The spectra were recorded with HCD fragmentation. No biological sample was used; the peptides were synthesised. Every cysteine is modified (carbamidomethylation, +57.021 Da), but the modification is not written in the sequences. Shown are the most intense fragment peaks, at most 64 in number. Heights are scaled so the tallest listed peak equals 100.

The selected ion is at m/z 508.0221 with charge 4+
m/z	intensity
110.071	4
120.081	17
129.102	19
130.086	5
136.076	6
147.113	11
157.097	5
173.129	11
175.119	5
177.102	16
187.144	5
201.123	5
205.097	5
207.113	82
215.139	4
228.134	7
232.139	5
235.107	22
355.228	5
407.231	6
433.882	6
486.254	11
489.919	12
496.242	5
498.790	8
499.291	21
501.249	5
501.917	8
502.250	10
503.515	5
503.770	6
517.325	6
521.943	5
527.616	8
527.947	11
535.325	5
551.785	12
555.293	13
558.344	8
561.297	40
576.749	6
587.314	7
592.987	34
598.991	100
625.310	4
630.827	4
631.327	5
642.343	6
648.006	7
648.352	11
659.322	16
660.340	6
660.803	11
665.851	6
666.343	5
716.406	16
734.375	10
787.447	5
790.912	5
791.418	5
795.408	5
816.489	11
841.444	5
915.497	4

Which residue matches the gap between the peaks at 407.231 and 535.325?
The gap is 128.094, which matches lysine (K), residue mass 128.095.

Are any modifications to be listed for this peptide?
None to report.

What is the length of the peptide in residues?
Length: 17 residues.

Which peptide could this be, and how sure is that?
SFLTLHQRTHTGDKPYK 0.99

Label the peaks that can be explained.
y1 147.113 | y3 407.231 | y4 535.325 | y11 2+ 665.851 | y12 2+ 734.375 | y12 3+ 489.919 | y13 2+ 790.912 | y13 3+ 527.616 | y14 2+ 841.444 | y14 3+ 561.297 | y15 3+ 598.991 | y16 3+ 648.006 | b2 235.107 | y1-H2O 129.102 | y1-NH3 130.086 | a2 207.113 | parent-H2O 4+ 503.515 | parent-NH3 4+ 503.770 | internal-LT-CO 187.144 | internal-LT 215.139 | Imm-H 110.071 | Imm-F 120.081 | Imm-Y 136.076 | y13 3+ isotope 527.947 | y13 2+ isotope 791.418

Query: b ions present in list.
b2.

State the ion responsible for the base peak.
The m/z 598.991 peak is y15 3+, meaning the last 15 residues (LTLHQRTHTGDKPYK), charge 3+.